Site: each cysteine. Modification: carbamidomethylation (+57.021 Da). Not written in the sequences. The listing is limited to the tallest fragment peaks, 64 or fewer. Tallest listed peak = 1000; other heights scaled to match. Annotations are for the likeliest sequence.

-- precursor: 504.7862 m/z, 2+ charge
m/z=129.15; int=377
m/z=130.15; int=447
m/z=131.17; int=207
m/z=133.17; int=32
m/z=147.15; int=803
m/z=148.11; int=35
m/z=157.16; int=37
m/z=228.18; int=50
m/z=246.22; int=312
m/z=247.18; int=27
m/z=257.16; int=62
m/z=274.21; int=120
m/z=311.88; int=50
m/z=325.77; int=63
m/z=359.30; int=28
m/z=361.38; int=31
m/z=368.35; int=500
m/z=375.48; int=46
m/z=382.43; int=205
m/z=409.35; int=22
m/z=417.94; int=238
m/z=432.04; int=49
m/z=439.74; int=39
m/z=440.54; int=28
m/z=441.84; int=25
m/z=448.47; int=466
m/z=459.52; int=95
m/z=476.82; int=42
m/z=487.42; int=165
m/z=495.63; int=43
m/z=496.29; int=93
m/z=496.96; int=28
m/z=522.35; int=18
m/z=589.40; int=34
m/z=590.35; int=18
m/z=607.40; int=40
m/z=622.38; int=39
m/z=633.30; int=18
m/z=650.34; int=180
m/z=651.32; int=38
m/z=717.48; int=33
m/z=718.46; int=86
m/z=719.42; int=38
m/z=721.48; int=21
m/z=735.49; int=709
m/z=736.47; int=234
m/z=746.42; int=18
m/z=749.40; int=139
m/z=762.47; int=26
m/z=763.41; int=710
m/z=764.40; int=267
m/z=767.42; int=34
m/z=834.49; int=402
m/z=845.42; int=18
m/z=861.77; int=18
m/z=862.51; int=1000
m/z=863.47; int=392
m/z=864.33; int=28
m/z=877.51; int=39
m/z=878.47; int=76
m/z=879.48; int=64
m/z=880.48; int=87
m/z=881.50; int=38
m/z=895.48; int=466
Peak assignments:
y7 895.48
y7-NH3 878.47
y7-NH3^2+ 439.74
b7-NH3 845.42
Top candidate: LCGRYLVK
Confidence: tentative

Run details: Resource study generating reference LC-MS/MS spectra for synthetic tryptic peptides covering nearly all canonical human gene products. Peptide pools are measured with different fragmentation schemes; there are no biological conditions. Sample conditions: run type: standard. Fragmentation technique: HCD. No biological sample was used; the peptides were synthesised.